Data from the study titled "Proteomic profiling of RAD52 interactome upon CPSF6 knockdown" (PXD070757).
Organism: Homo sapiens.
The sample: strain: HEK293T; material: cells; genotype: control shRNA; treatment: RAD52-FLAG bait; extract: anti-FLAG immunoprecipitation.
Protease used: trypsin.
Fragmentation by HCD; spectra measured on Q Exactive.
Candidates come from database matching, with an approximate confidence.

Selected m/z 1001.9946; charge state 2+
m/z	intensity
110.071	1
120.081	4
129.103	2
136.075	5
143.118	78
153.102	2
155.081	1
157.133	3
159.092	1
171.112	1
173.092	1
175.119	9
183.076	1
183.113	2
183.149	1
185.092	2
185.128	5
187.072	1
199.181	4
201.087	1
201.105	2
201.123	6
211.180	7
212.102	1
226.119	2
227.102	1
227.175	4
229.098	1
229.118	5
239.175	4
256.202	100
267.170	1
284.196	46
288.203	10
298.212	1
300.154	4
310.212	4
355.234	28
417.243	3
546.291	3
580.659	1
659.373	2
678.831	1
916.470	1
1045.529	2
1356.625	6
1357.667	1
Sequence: [+57.0215]-LLALDPM[+15.9949]MEQEIEEIR
Reliability: 0.45
Other candidates: [+57.0215]-LLALDPMM[+15.9949]EQEIEEIR (0.40)
Same sequence; the site is what is uncertain.
Peak labels (best match):
110.071	1	?
120.081	4	?
129.103	2	?
136.075	5	?
143.118	78	a1
153.102	2	?
155.081	1	?
157.133	3	int. LA-CO
159.092	1	?
171.112	1	b1
173.092	1	?
175.119	9	y1
183.076	1	?
183.113	2	?
183.149	1	?
185.092	2	?
185.128	5	int. LA
187.072	1	?
199.181	4	?
201.087	1	?
201.105	2	?
201.123	6	int. LD-CO
211.180	7	?
212.102	1	?
226.119	2	?
227.102	1	?
227.175	4	?
229.098	1	?
229.118	5	int. LD
239.175	4	?
256.202	100	a2
267.170	1	?
284.196	46	b2
288.203	10	y2
298.212	1	int. LAL
300.154	4	int. ALD
310.212	4	?
355.234	28	b3
417.243	3	y3
546.291	3	y4
580.659	1	?
659.373	2	y5
678.831	1	?
916.470	1	y7
1045.529	2	y8
1356.625	6	?
1357.667	1	?